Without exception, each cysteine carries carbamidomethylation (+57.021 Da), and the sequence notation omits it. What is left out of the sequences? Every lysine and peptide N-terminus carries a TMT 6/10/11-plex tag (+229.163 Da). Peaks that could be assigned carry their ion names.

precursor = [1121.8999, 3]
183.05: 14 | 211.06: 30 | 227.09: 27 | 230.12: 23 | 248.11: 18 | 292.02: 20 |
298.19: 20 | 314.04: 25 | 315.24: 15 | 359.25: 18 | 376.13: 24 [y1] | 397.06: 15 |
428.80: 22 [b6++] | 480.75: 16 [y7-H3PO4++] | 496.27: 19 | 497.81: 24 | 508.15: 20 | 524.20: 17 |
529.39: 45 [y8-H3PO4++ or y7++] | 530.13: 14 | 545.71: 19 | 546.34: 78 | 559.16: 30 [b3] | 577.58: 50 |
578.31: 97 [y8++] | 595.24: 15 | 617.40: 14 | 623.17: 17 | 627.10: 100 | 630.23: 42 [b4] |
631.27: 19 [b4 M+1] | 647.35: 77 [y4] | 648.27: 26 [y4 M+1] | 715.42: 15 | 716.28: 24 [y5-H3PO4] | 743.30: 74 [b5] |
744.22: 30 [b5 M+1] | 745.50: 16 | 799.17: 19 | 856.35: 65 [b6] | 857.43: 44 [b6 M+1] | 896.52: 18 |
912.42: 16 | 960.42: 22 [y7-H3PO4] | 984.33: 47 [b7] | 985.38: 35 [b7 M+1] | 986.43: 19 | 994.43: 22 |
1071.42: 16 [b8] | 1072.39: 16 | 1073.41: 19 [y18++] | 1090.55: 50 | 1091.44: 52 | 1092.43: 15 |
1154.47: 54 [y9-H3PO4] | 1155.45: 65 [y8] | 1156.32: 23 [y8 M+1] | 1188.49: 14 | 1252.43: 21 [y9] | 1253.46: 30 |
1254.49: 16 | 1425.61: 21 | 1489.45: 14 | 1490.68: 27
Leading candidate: EAEALLQSM(+15.99)GLTPESPIVPPPM(+15.99)S(+79.97)PSSK
Confidence: 0.99
PTMs: oxidation on M9, oxidation on M22 and phosphorylation on S23 | Calculated monoisotopic mass: 3362.6796 Da | Precursor mass error: -0.5 ppm | Share of listed intensity explained: 49% | Bond coverage: 11 of 26 | Neutral mass: 3362.678 Da | Order taken from the database: E1-E3, G10-V18, P20-S23, P24-S26

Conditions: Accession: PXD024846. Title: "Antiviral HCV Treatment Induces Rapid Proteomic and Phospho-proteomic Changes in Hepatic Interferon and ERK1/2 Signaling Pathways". Species sampled: Homo sapiens. Sample details: material: liver biopsy; clinical group: chronic hepatitis C virus infection; treatment: before and after direct-acting antiviral therapy mixed in TMT plex. Spectra were acquired on Orbitrap Fusion. MS2 resolution: low (0.5 m/z tolerance).